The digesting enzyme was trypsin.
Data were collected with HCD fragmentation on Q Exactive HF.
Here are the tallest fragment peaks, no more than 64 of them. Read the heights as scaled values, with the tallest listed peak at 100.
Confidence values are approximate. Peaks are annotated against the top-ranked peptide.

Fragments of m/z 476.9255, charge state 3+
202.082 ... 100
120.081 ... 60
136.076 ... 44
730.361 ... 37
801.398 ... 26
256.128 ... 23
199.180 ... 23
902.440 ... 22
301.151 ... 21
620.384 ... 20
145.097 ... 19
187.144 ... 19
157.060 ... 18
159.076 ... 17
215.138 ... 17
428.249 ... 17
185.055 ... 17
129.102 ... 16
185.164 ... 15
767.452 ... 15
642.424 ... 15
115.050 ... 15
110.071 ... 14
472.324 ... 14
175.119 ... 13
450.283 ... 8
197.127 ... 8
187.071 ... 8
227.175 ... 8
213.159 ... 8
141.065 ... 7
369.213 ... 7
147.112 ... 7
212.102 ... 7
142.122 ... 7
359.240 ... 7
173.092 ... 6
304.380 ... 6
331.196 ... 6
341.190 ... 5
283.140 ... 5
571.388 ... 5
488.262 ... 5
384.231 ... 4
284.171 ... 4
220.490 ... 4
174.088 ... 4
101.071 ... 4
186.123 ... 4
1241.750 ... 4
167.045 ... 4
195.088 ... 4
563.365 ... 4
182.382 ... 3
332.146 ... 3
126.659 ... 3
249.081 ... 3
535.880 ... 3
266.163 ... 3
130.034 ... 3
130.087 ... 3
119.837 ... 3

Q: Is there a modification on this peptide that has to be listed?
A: No reportable modification.

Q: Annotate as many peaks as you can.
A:
110.071 → H immonium
115.050 → GG internal
120.081 → F immonium
129.102 → y1-H2O
130.087 → y1-NH3
145.097 → TA-CO internal
147.112 → y1
173.092 → TA internal
174.088 → a2
185.055 → b2-NH3
185.164 → VI-CO internal
187.144 → LT-CO internal
195.088 → GH internal
197.127 → LT-H2O internal
199.180 → IL-CO internal
202.082 → b2
213.159 → VI internal
215.138 → LT internal
227.175 → IL internal
266.163 → y2-H2O
283.140 → b3-H2O
284.171 → y2
301.151 → b3
341.190 → y3
488.262 → y4
730.361 → y8
801.398 → y9
902.440 → y10

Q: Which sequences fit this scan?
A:
1. SNVILTAGGGAFGHK: near certain

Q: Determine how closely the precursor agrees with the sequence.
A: The m/z calculates to 476.9246, so the error is +1.8 ppm.